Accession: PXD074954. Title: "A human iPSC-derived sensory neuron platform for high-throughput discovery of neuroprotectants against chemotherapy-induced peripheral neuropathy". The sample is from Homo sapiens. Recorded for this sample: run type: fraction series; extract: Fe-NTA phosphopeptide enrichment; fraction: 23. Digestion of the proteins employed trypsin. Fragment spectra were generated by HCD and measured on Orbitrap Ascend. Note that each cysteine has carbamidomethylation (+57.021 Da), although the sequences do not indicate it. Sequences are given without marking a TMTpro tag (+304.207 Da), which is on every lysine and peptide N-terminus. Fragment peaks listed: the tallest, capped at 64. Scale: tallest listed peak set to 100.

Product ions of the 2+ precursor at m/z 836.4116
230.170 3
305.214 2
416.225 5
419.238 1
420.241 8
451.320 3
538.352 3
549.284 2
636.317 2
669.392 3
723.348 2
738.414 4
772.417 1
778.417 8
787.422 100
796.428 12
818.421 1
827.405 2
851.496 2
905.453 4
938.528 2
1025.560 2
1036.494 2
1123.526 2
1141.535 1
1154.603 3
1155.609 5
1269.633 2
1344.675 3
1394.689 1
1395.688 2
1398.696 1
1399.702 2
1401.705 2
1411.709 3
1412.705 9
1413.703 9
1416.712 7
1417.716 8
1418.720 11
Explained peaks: 451.32 y1 +K | 538.35 y2 +S | 669.39 y3 +M | 420.24 b1 +D | 549.28 b2 +E | 636.32 b3 +S | 723.35 b4 +S | 738.41 y4-H3PO4 | 851.50 y5-H3PO4 | 938.53 y6-H3PO4 | 1025.56 y7-H3PO4 | 1154.60 y8-H3PO4 | 818.42 b5-H2O | 905.45 b6-H3PO4 | 787.42 prec-H3PO4^2+ | 827.41 prec-H2O^2+ | 305.21 intact tag
Proposed peptide: DESSLS(ph)MSK
Confidence: 98%
Other possibilities: none found
Calculated mass: 1670.8083 Da
Matched intensity: 59%
From protein: Oxysterol-binding protein-related protein 8 (OSBPL8, Q9BZF1)
Location: 86-94
Neutral mass: 1670.809 Da